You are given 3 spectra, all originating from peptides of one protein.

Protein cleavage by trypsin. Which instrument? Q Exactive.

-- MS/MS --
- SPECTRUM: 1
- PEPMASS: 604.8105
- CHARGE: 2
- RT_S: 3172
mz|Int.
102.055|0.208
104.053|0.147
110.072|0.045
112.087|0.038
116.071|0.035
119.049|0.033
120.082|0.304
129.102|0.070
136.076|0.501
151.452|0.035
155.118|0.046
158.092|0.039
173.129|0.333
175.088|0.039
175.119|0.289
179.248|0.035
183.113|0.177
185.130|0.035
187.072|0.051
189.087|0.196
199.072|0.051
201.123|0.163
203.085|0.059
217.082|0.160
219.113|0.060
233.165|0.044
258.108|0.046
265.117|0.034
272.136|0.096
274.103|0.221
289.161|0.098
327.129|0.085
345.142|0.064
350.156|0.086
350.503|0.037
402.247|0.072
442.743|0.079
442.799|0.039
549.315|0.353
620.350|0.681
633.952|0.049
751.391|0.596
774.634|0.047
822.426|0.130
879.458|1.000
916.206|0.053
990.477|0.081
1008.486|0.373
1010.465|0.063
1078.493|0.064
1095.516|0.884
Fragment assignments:
175.119: y1 +R
289.161: y2 +N
402.247: y3 +L
549.315: y4 +F
620.350: y5 +A
751.391: y6 +M
822.426: y7 +A
879.458: y8 +G
1008.486: y9 +E
1095.516: y10 +S
201.123: b2 +IS
158.092: y1-NH3
272.136: y2-NH3
990.477: y9-H2O
1078.493: y10-NH3
183.113: b2-H2O
173.129: a2
175.088: int AM-CO
187.072: int EG
189.087: int SE-CO
199.072: int SE-H2O
203.085: int AM
217.082: int SE
219.113: int AF
258.108: int EGA
274.103: int SEG
345.142: int SEGA
350.156: int MAF
102.055: Imm-E
104.053: Imm-M
112.087: Imm-R-NH3
120.082: Imm-F
Peptide call: ISEGAMAFLNR 0.99

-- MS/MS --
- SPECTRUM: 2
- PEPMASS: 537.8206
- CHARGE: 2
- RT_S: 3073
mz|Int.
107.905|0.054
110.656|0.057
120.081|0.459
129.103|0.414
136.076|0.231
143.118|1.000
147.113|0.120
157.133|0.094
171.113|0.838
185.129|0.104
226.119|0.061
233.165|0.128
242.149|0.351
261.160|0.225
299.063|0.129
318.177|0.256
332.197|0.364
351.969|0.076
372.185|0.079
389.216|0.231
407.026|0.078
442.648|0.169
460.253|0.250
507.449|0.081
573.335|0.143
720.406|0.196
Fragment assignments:
147.113: y1 +K
261.160: y2 +N
318.177: y3 +G
389.216: y4 +A
460.253: y5 +A
573.335: y6 +L
720.406: y7 +F
171.113: b2 +AV
242.149: b3 +A
129.103: y1-H2O
372.185: y4-NH3
143.118: a2
157.133: int AL-CO
185.129: int AL
332.197: int ALF
120.081: Imm-F
Peptide call: AVALFLAAGNK 0.99

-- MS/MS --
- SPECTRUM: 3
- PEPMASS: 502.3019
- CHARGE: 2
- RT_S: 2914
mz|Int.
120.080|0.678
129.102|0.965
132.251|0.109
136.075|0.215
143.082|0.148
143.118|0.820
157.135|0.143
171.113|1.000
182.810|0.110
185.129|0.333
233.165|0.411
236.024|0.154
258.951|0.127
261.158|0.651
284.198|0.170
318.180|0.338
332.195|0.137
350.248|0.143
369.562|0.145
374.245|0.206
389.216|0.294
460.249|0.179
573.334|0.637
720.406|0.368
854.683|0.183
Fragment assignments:
261.158: y2 +NK
318.180: y3 +G
389.216: y4 +A
460.249: y5 +A
573.334: y6 +L
720.406: y7 +F
171.113: b2 +VA
284.198: b3 +L
129.102: y1-H2O
143.118: a2
143.082: int AA
157.135: int AL-CO
185.129: int AL
332.195: int ALF
374.245: int LFL
120.080: Imm-F
Peptide call: VALFLAAGNK 0.99

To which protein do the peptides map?
Putative K(+)-stimulated pyrophosphate-energized sodium pump (hppA, A0AA87NN75, Treponema medium).

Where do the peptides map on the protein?
ISEGAMAFLNR (48-58), AVALFLAAGNK (69-79), VALFLAAGNK (70-79).

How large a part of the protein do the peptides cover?
Out of 693 residues, 22; that is 3%.